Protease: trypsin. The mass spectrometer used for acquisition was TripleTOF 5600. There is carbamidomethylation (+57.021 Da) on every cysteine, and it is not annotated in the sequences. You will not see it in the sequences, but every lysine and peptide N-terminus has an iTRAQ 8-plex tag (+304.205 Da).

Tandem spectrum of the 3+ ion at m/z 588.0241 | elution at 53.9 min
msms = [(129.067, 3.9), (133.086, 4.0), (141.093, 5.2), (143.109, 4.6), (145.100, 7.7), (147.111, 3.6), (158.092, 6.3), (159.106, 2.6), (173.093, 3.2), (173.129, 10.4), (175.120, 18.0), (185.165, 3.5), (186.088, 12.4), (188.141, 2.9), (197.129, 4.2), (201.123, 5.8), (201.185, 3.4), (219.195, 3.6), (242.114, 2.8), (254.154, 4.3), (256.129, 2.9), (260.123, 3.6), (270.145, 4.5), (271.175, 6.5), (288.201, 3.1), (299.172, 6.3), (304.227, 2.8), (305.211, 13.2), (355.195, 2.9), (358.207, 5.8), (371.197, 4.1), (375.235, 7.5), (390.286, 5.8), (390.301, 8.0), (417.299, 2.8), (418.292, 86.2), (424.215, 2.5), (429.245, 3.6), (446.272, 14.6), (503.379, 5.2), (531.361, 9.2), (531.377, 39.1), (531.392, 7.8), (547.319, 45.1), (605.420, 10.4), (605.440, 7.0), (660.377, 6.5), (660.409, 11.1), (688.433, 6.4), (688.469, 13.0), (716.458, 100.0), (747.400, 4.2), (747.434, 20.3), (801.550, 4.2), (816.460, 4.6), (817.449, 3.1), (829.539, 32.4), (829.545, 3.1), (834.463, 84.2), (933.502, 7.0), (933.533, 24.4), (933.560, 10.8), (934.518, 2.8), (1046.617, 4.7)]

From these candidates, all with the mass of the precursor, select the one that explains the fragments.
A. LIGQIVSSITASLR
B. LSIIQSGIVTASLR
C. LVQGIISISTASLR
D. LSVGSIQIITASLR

Choice A, LIGQIVSSITASLR. Matched b and y ions: 14 for A, 6 for B, 8 for C and 7 for D.

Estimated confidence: confident, 99%
Labelled peaks: {"158.092": "y1-NH3", "173.093": "int TA", "173.129": "int SI-CO", "175.120": "y1", "186.088": "int GQ", "201.123": "int SI", "242.114": "int TAS-H2O", "260.123": "int TAS", "271.175": "y2-NH3", "288.201": "y2", "299.172": "int IGQ", "305.211": "whole tag", "358.207": "y3-NH3", "375.235": "y3", "390.301": "a1", "418.292": "b1", "429.245": "y4-NH3", "446.272": "y4", "503.379": "a2", "531.377": "b2", "547.319": "y5", "660.409": "y6", "688.469": "a4", "716.458": "b4", "747.434": "y7", "801.550": "a5", "816.460": "y8-H2O", "817.449": "y8-NH3", "829.545": "b5", "834.463": "y8", "933.533": "y9", "1046.617": "y10"}